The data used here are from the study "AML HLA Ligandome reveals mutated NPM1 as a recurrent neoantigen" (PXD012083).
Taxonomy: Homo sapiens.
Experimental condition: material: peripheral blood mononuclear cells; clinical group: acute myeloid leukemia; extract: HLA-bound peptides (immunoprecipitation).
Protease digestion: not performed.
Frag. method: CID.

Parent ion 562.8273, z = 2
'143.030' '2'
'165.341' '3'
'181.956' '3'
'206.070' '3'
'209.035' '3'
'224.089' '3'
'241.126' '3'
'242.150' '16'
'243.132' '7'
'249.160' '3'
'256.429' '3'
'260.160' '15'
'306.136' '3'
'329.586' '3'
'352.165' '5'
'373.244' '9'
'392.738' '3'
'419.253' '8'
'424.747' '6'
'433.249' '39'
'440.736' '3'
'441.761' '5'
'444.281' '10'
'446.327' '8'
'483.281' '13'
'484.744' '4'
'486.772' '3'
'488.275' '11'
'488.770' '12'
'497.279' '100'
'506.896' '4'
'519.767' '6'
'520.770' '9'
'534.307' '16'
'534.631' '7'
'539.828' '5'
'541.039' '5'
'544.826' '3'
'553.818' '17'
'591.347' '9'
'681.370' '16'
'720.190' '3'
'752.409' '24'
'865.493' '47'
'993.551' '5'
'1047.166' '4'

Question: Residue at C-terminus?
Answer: The residue is leucine or isoleucine (L/I).

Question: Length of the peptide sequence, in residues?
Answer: Number of residues: 9.

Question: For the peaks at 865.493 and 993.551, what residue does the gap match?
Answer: A difference of 128.058 is observed; it matches glutamine (Q), residue mass 128.059.

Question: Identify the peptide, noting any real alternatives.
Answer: TRYLFALQL 0.99

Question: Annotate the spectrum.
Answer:
260.160	y2
373.244	y3
444.281	y4
591.347	y5
534.307	b4
681.370	b5
752.409	b6
865.493	b7
433.249	b7++
993.551	b8
497.279	b8++
242.150	y2-H2O
243.132	y2-NH3
488.275	b8-H2O++
488.770	b8-NH3++
553.818	parent-H2O++

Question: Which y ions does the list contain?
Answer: y2, y3, y4 and y5.

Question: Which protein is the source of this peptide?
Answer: FERM, ARHGEF and pleckstrin domain-containing protein 2 (FARP2, O94887), residues 136 to 144.

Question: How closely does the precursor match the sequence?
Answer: The calculated m/z equals 562.8268; accordingly, the error equals +0.9 ppm.